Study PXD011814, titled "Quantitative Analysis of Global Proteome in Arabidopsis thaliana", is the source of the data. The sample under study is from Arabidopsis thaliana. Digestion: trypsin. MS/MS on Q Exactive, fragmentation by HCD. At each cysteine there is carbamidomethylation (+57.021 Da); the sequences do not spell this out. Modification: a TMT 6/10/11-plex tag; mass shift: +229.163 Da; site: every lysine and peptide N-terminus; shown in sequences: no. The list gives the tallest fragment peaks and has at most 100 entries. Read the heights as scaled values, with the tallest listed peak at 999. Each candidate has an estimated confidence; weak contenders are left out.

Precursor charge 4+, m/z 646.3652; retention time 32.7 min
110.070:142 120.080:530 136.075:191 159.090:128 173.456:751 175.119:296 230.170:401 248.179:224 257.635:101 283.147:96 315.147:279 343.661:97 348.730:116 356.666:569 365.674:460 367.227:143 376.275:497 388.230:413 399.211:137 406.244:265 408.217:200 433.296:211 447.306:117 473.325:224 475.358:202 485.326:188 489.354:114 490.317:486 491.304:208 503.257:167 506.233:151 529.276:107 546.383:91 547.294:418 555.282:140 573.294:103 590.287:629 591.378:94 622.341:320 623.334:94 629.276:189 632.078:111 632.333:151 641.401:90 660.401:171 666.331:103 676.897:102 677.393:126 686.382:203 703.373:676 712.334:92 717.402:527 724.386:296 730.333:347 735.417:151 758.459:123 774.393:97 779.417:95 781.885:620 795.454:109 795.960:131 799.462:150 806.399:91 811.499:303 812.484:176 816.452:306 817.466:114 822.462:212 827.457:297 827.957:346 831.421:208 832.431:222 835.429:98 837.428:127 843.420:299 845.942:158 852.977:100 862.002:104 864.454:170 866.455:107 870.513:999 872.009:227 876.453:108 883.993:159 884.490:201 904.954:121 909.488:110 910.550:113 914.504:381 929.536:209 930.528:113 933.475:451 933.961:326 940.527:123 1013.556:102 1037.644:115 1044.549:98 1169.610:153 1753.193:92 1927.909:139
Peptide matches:
1. HM(ox)DTLPQKLDLLLSDAAAR | firm, 99%
Modifications: oxidation on M2
Formula: C107[13C]8H194N28[15N]2O34S
Theoretical neutral mass: 2581.4304 Da
Error: +0.5 ppm
Share of listed intensity explained: 35%
Bonds covered: 13 of 18
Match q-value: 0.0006
Measured neutral mass: 2581.432 Da
Annotation:
mz,ion
175.119,y1
388.230,y4
503.257,y5
590.287,y6
703.373,y7
816.452,y8
929.536,y9
1044.549,y10
870.513,y14(2+)
367.227,b1
257.635,b2(2+)
315.147,b3(2+)
730.333,b4
365.674,b4(2+)
843.420,b5
827.457,b10(2+)
883.993,b11(2+)
940.527,b12(2+)
862.002,y14-NH3(2+)
712.334,b4-H2O
356.666,b4-H2O(2+)
779.417,b5-CH4SO
110.070,imm(H)
230.170,whole tag
827.957,b10(2+) iso1
884.490,b11(2+) iso1